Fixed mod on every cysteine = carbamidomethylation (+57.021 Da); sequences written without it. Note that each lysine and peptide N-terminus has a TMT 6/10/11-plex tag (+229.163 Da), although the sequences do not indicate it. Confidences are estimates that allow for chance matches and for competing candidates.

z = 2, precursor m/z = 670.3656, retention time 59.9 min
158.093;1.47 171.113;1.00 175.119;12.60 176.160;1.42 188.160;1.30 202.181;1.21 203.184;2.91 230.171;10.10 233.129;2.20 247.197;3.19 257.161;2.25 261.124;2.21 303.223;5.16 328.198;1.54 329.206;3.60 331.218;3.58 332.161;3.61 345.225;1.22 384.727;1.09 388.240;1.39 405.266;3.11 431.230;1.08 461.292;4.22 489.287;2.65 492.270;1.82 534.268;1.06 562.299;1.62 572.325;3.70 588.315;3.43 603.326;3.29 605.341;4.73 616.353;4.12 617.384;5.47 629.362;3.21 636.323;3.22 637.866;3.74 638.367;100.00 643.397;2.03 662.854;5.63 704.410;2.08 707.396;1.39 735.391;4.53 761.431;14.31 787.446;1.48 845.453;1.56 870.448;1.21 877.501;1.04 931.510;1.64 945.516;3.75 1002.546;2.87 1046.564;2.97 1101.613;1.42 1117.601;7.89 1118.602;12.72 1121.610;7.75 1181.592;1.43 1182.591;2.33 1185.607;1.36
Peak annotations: 158.093: y1-NH3, 175.119: y1, 230.171: whole tag, 257.161: y2-NH3, 303.223: a1, 328.198: y3-NH3, 331.218: b1, 345.225: y3, 388.240: b2, 461.292: a3, 489.287: b3, 572.325: b4-CH4SO, 588.315: y5-NH3, 605.341: y5, 636.323: b4, 638.367: p-CH4SO²⁺, 704.410: y6, 707.396: a5, 735.391: b5, 787.446: y7-CH4SO, 931.510: b7-CH4SO, 945.516: y9-CH4SO, 1002.546: b8-CH4SO, 1101.613: b9-CH4SO
Interpretation: TGTM[Oxidation]VPYAVR (prob. 99%)
Elemental formula: C56[13C]4H99N14[15N]O17S
Matched intensity: 61%
Bonds covered: 7 of 9
Species: Synechococcus elongatus
Order not shown by the fragments: P6-Y7, A8-V9

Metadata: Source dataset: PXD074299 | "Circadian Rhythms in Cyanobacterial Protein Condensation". Species: Synechococcus elongatus PCC 7942 = FACHB-805. Pellet and supernatant proteins chloroform-methanol extracted, trypsin digested, TMT labelled and fractionated; nano C18 Reprosil column, 180 min ACN gradient, Orbitrap Fusion Lumos DDA top20 HCD. Enzyme used for proteolysis: trypsin. The spectra come from Orbitrap Fusion Lumos, and fragmentation was by HCD.